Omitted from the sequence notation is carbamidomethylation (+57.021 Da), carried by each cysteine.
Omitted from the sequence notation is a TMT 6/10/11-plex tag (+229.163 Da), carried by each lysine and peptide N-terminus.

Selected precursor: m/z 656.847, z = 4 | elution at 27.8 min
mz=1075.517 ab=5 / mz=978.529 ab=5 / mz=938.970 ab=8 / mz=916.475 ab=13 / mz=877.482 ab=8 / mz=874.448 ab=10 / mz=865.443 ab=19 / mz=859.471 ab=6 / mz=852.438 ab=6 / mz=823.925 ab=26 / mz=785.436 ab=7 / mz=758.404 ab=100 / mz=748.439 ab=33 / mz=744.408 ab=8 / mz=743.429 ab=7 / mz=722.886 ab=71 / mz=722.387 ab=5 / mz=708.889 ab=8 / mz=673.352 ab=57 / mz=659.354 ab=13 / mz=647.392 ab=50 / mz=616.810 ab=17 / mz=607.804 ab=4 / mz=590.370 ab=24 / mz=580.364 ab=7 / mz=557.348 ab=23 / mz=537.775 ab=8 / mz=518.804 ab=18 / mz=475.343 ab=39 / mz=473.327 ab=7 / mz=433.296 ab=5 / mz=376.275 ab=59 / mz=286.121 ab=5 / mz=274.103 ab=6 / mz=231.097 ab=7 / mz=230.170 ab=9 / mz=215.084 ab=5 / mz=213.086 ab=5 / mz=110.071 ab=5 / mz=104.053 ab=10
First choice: VLDMRDDGTIVAMTETGDVK
Assignment confidence: 99%
Mods: only the fixed ones | Theoretical neutral mass: 2623.3603 Da | Bond coverage: 13 of 19 | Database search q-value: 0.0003 | From protein: Putative woronin body protein (CTHT_0014000, G0S1L2) | Position in protein: 458-477 | Protein's organism: Chaetomium thermophilum | Neutral mass: 2623.359 Da | Order taken from the database: V1-D3, M4-D7, G8-T9
Annotation: 104.053: Imm-M | 213.086: int. TE-H2O | 230.170: whole tag | 231.097: int. TE | 274.103: int. DGT | 376.275: y1 | 475.343: y2 | 537.775: b7++ | 557.348: b3 | 590.370: y3 | 607.804: b9-H2O++ | 616.810: b9++ | 647.392: y4 | 673.352: b10++ | 722.886: b11++ | 748.439: y5 | 758.404: b12++ | 823.925: b13++ | 859.471: y6-H2O | 865.443: b14-H2O++ | 874.448: b14++ | 877.482: y6 | 938.970: b15++ | 978.529: y7 | 1075.517: b18++

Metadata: The specimen is from Thermochaetoides thermophila. Experimental condition: strain: CGMCC 3.17990; material: mycelium; medium: CCM medium; time: 3 days growth; temperature: 30, 50 and 55 °C mixed in one TMT set; fraction: 11. Peptides were generated by digestion with trypsin. These are HCD spectra acquired on Q Exactive Plus.